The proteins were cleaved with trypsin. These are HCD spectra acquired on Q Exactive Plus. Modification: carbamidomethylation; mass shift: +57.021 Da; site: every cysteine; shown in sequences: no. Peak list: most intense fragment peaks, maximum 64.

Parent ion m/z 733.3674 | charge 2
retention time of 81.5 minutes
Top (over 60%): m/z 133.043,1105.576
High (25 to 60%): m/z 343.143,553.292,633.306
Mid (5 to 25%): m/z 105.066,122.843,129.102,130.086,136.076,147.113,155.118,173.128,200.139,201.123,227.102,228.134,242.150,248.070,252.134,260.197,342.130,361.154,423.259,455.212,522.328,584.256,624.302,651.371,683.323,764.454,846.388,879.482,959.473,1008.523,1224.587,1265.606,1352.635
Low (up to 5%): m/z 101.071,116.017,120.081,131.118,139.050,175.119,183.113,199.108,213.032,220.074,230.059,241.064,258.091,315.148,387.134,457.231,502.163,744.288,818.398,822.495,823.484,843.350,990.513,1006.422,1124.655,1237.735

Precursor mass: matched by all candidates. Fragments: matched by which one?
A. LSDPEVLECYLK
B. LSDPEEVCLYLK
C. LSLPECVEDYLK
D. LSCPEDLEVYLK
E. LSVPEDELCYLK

Option D. Matched b and y ions: 7 for A, 7 for B, 7 for C, 15 for D and 7 for E.

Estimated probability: 99%
Identified fragments: 129.102 = y1-18 | 130.086 = y1-17 | 133.043 = imm C(cam) | 136.076 = imm Y | 147.113 = y1 | 173.128 = a2 | 183.113 = b2-18 | 199.108 = PE-28 internal | 201.123 = b2 | 220.074 = SC-28 internal | 227.102 = PE internal | 230.059 = SC-18 internal | 248.070 = SC internal | 258.091 = CP internal | 260.197 = y2 | 342.130 = PED internal | 343.143 = b3-18 | 361.154 = b3 | 387.134 = CPE internal | 423.259 = y3 | 455.212 = PEDL internal | 457.231 = DLEV internal | 502.163 = CPED internal | 522.328 = y4 | 553.292 = y9^2+ | 584.256 = PEDLE internal | 624.302 = y10-18^2+ | 633.306 = y10^2+ | 651.371 = y5 | 683.323 = PEDLEV internal | 764.454 = y6 | 879.482 = y7 | 990.513 = y8-18 | 1008.523 = y8 | 1105.576 = y9 | 1265.606 = y10 | 1352.635 = y11